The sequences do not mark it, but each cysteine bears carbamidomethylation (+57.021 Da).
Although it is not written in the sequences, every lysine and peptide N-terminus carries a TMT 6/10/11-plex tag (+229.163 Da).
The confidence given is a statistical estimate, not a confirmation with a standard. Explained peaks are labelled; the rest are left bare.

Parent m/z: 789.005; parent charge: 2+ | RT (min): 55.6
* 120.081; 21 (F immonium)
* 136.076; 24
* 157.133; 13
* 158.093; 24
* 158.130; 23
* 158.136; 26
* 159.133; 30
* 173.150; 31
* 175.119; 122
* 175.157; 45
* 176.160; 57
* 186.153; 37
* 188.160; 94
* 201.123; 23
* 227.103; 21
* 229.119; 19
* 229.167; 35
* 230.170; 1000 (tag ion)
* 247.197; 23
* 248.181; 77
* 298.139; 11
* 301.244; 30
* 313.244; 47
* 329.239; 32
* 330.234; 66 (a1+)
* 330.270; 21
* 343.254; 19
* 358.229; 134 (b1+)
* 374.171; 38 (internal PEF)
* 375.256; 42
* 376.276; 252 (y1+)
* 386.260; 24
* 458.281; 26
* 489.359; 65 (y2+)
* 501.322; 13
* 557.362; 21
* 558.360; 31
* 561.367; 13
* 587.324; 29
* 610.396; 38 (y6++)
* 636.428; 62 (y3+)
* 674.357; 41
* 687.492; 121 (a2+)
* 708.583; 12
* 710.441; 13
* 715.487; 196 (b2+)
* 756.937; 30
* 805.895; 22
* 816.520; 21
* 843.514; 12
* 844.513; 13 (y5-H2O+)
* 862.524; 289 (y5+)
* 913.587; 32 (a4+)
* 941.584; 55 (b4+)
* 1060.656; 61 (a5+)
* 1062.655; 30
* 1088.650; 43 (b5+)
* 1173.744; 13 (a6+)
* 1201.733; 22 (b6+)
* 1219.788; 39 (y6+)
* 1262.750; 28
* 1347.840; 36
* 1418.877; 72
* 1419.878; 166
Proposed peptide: QKPEFLK
P(correct): 99%
Other candidates: none
Intensity explained: 62%; Bond coverage: 5 of 6; Precursor neutral mass: 1575.995 Da

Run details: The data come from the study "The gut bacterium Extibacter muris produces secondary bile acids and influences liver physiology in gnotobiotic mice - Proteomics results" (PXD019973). The sample comes from Mus musculus. The digesting enzyme was trypsin. The data come from Q Exactive HF.